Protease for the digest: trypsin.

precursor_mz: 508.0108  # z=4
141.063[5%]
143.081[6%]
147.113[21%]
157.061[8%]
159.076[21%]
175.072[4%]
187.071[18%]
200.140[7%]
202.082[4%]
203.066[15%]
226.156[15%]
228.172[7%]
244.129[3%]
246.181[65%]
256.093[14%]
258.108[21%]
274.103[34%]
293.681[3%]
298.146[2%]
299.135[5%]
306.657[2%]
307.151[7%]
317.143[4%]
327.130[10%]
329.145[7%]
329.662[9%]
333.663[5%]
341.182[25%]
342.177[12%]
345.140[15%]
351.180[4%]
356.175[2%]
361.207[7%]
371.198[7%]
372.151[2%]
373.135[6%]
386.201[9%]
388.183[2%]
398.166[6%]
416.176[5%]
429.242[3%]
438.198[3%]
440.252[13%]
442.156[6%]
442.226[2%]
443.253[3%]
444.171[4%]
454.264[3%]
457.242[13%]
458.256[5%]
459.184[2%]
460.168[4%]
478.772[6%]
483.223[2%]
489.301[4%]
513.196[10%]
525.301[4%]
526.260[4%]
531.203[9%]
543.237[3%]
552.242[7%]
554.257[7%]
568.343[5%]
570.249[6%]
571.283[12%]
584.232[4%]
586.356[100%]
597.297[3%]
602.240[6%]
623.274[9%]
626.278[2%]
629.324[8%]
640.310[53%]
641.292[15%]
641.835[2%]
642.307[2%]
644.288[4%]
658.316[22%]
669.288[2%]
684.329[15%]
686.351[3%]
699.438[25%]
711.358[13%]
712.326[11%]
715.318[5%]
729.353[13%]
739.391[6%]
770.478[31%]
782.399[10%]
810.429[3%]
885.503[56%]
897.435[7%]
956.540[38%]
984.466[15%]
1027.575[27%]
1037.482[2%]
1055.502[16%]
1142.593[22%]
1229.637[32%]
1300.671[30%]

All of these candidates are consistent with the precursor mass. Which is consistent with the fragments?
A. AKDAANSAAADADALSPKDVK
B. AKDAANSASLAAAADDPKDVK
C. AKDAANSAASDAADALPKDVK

C. The b and y ion matches total 16 for A, 16 for B and 24 for C.

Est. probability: 99%
Fragment ions:
147.113: y1
246.181: y2
361.207: y3
489.301: y4
586.356: y5
293.681: y5 2+
699.438: y6
770.478: y7
885.503: y8
443.253: y8 2+
956.540: y9
478.772: y9 2+
1027.575: y10
1142.593: y11
1229.637: y12
1300.671: y13
686.351: y14 2+
200.140: b2
386.201: b4
457.242: b5
571.283: b6
658.316: b7
329.662: b7 2+
729.353: b8
228.172: y2-H2O
568.343: y5-H2O
641.835: y13-H2O 2+
554.257: b6-NH3
640.310: b7-H2O
641.292: b7-NH3
712.326: b8-NH3
356.175: b8-H2O 2+
429.242: a5
143.081: internal AA
159.076: internal SA
175.072: internal SD-CO
187.071: internal DA
202.082: internal NS
203.066: internal SD
226.156: internal PK
244.129: internal KD
256.093: internal ASD-H2O
258.108: internal DAA
274.103: internal ASD
317.143: internal SAAS
329.145: internal AADA
341.182: internal PKD
345.140: internal AASD
372.151: internal DAAN
373.135: internal DAAD
440.252: internal PKDV
454.264: internal LPKD